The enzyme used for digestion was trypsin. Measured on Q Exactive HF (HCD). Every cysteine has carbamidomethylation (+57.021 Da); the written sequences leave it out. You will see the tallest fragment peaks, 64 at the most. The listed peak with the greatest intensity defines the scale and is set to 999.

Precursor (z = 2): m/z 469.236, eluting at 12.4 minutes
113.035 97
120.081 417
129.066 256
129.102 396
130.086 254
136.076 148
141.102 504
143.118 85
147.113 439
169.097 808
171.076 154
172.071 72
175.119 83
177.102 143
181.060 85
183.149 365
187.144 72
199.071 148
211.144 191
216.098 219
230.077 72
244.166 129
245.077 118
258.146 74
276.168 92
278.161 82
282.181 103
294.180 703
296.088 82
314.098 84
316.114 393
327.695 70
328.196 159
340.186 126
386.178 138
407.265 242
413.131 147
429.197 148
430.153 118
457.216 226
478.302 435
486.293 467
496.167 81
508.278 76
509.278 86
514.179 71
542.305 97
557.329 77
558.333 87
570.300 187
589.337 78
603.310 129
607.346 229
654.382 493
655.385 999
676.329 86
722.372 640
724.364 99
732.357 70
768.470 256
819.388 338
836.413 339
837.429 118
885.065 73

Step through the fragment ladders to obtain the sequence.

Neutral precursor mass: 936.457 Da, from m/z 469.236 at charge 2+.

y series from the C-terminal end, starting value H2O + H+ (19.018):
y1 147.113: +128.095 = K
y2 294.180: +147.067 = F
y3 407.265: +113.085 = L/I
y4 478.302: +71.037 = A
y5 607.346: +129.044 = E
y6 722.372: +115.026 = D
y7 836.413: +114.041 = N
Remainder from the last y ion to MH+: 101.05 = T

The match is the peptide TNDEALFK. Its calculated mass is 936.455 Da. Caveat: nothing in these steps tells L from I.

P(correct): 0.99
Ion assignments:
147.11,y_1
294.18,y_2
407.27,y_3
478.30,y_4
607.35,y_5
722.37,y_6
836.41,y_7
216.10,b_2
129.10,y_1-H2O
130.09,y_1-NH3
276.17,y_2-H2O
589.34,y_5-H2O
819.39,y_7-NH3
199.07,b_2-NH3
314.10,b_3-NH3
514.18,b_5-NH3
316.11,internal-DEA
429.20,internal-DEAL
120.08,F immonium